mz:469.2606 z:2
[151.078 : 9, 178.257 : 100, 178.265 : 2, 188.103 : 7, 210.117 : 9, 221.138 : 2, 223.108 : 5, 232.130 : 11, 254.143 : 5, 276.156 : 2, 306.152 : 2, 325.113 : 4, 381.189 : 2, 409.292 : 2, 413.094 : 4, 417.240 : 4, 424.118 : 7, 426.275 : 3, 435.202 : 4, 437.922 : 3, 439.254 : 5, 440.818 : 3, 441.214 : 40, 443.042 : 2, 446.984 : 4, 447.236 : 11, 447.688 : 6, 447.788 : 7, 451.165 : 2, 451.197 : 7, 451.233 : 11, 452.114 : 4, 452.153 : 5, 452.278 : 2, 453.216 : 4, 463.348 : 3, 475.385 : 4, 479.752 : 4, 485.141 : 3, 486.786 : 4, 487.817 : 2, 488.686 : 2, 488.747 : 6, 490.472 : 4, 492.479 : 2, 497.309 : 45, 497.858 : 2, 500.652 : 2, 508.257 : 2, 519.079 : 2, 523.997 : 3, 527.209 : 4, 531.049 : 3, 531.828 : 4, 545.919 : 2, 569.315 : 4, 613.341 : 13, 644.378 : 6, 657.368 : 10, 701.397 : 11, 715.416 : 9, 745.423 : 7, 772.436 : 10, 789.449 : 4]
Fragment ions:
223.108 y2
441.214 y4
497.309 b5
644.378 b6
715.416 b7
772.436 b8
Proposed sequence: QVVGIFAGF (prob. 90%)
PTMs: none
Formula: C46H68N10O11
Protein match: E3 ubiquitin-protein ligase RNF144A (RNF144A, P50876)
Position in protein: 249-257
Organism: Homo sapiens

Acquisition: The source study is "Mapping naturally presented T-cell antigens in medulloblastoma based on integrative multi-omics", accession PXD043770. Sampled organism(s): Homo sapiens. Digestion: none; peptides measured without protease treatment. Acquired on Orbitrap Fusion Lumos with CID.